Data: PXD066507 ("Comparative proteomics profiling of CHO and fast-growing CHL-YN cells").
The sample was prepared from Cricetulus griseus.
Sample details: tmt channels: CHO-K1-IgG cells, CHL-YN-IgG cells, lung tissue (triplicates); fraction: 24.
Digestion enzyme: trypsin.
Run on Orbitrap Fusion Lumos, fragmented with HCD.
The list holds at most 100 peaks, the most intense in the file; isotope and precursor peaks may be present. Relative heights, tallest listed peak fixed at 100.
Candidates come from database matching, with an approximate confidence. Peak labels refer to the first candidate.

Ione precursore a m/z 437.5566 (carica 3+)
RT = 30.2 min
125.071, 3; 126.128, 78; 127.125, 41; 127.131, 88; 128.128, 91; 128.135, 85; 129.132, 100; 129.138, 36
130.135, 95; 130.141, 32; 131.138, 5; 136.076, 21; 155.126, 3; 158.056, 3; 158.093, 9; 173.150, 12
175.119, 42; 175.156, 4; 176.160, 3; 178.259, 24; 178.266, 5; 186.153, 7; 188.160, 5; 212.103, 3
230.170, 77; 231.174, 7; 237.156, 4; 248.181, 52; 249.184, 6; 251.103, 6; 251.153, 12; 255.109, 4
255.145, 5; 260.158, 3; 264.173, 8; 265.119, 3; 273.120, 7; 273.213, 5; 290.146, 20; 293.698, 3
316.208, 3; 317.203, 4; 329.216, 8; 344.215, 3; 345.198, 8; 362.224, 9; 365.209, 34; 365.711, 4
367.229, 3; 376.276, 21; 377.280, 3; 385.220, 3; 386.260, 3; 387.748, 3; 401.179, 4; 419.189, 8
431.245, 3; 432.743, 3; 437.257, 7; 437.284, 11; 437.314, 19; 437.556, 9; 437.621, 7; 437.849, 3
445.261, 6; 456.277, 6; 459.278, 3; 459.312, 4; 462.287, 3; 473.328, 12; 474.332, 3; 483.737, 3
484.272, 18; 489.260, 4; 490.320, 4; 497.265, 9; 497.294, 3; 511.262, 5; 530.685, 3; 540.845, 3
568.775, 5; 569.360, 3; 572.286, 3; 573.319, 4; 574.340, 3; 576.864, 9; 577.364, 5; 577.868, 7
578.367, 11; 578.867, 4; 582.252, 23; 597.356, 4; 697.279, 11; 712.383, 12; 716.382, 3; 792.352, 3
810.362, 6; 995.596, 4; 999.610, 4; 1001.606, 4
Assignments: 175.119 y1, 290.146 y2, 419.189 y3, 582.252 y4, 697.279 y5, 810.362 y6, 483.737 y7(2+), 345.198 b1, 251.153 b2(2+), 365.209 b4(2+), 511.262 b6(2+), 568.775 b7(2+), 158.093 y1-NH3, 273.120 y2-NH3, 401.179 y3-H2O, 792.352 y6-H2O, 484.272 b2-NH3, 597.356 b3-NH3, 712.383 b4-NH3, 317.203 a1, 437.556 parent(3+), 385.220 int. RLD, 136.076 Imm-Y, 230.170 cleaved tag, 126.128 reporter, 127.125 reporter, 127.131 reporter, 128.128 reporter, 128.135 reporter, 129.132 reporter, 129.138 reporter, 130.135 reporter, 130.141 reporter, 131.138 reporter, 231.174 cleaved tag isotope, 365.711 b4(2+) isotope
Proposed sequence: (tmt)-DRLDYEDR (0.99)
Cleavages seen: 7 of 7
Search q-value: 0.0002
Precursor neutral mass: 1309.648 Da